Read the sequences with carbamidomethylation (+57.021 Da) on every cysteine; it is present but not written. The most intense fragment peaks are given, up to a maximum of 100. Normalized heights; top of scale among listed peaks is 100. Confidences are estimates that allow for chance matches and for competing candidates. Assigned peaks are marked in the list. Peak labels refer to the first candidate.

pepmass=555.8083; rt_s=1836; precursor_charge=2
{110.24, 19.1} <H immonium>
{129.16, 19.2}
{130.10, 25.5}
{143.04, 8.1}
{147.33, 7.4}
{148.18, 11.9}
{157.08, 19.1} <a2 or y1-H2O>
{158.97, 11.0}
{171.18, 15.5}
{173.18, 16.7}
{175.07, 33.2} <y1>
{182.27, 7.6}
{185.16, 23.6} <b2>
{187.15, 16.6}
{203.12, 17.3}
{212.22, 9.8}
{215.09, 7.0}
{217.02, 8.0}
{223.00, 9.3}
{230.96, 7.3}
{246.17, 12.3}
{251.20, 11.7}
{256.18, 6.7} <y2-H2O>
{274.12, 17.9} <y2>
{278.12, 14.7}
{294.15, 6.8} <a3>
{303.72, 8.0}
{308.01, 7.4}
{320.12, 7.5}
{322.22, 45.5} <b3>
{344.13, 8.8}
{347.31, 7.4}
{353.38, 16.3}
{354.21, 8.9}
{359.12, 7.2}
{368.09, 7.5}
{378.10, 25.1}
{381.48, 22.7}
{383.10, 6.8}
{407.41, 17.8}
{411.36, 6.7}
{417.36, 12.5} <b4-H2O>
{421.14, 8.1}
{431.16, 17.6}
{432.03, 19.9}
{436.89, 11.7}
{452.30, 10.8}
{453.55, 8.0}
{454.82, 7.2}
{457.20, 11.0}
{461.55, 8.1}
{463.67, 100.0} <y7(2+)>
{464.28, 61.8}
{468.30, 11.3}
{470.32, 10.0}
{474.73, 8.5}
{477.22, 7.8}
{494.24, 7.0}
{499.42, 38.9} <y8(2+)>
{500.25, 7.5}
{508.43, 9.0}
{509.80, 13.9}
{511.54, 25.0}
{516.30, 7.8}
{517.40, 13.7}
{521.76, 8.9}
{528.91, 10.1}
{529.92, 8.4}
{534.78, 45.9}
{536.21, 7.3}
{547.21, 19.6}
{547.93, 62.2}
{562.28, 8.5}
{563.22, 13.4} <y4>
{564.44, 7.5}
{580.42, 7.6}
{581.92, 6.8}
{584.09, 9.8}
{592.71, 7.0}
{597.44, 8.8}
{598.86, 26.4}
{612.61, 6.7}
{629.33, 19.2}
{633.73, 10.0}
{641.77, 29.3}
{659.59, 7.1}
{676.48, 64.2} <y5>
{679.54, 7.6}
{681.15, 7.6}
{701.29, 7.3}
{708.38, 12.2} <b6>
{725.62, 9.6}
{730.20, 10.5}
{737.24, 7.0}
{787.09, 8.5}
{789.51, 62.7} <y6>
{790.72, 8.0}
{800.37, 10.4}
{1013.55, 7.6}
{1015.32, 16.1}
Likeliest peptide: IAHLICEVR
Confidence: 99%
Modifications: only the fixed ones | Theoretical neutral mass: 1109.6015 Da | Precursor error: +0.4 ppm | Bonds covered: 8 of 8 | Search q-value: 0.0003 | Stretches of unproven order: none

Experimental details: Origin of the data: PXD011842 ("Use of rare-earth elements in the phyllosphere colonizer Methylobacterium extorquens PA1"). Sample from Methylorubrum extorquens PA1. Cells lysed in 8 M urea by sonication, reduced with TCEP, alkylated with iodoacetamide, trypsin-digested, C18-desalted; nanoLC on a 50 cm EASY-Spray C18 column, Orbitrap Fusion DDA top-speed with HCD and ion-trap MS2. Recorded for this sample: strain: PA1; material: bacterial cells. The peptides result from digestion with trypsin. Instrument and fragmentation method: Orbitrap Fusion, HCD. Low-resolution MS/MS; allow 0.5 m/z on fragment masses.